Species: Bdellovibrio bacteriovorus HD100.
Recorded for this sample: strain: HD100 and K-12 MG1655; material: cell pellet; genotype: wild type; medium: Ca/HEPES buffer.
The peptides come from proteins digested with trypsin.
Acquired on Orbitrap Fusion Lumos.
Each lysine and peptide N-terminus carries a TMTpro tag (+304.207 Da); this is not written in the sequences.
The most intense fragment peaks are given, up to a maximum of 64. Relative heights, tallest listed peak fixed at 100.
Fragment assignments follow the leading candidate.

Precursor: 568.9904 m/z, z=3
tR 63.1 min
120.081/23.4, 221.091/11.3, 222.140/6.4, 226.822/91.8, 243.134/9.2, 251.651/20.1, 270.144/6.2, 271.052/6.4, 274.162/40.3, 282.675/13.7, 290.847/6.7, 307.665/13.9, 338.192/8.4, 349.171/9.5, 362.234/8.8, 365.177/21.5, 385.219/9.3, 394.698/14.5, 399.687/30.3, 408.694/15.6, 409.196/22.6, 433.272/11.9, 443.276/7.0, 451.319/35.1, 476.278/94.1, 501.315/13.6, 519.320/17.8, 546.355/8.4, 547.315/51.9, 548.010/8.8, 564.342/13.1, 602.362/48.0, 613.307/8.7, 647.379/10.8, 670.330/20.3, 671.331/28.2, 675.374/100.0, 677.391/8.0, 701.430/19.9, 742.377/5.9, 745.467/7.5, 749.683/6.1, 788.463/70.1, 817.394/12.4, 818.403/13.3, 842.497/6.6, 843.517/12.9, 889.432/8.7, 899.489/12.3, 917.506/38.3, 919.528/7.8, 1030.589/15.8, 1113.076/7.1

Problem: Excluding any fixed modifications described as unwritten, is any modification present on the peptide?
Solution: No, there is none to report.

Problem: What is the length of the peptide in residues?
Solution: It has 13 residues.

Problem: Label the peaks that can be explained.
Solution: 243.134 -> internal LE, 362.234 -> b1, 385.219 -> y3-NH3, 476.278 -> b2, 501.315 -> y4, 519.320 -> a3, 547.315 -> b3, 602.362 -> y5, 647.379 -> a4, 675.374 -> b4, 701.430 -> y6, 788.463 -> b5, 899.489 -> b6-H2O, 917.506 -> b6, 1030.589 -> y9

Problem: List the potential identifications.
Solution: GNAQLESVTVNLR 99%

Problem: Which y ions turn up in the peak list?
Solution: y4, y5, y6 and y9.

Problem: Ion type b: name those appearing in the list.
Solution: b1, b2, b3, b4, b5 and b6.

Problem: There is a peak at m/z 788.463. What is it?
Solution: m/z 788.463: b5, the first 5 residues (GNAQL), charge 1+.